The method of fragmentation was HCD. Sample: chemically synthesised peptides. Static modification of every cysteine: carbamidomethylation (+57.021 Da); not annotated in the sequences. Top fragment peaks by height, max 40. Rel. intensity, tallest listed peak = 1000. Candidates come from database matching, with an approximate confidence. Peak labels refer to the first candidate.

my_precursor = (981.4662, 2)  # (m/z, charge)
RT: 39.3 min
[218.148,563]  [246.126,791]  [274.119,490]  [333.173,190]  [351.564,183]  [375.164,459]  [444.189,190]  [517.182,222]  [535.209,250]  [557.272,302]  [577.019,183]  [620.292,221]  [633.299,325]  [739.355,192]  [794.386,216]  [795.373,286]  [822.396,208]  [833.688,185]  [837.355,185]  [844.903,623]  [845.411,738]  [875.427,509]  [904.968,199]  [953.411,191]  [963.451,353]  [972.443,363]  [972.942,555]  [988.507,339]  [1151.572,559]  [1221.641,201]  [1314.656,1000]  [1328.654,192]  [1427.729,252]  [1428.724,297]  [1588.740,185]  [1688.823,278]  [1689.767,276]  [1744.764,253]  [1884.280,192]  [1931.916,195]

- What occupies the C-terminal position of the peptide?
  Lysine, i.e. K.

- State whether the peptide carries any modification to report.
  No, none.

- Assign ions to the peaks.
  218.148 → y2
333.173 → y3
633.299 → y5
875.427 → y7
988.507 → y8
1151.572 → y9
1314.656 → y10
1427.729 → y11
794.386 → y12(2+)
1688.823 → y13
844.903 → y13(2+)
274.119 → b2
375.164 → b3
535.209 → b4
1744.764 → b13
517.182 → b4-H2O
246.126 → a2
972.443 → prec-H2O(2+)
972.942 → prec-NH3(2+)
845.411 → y13(2+) M+1
1428.724 → y11 M+1

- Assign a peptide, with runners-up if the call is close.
  1. CITCIYYLNKNWDAK, secure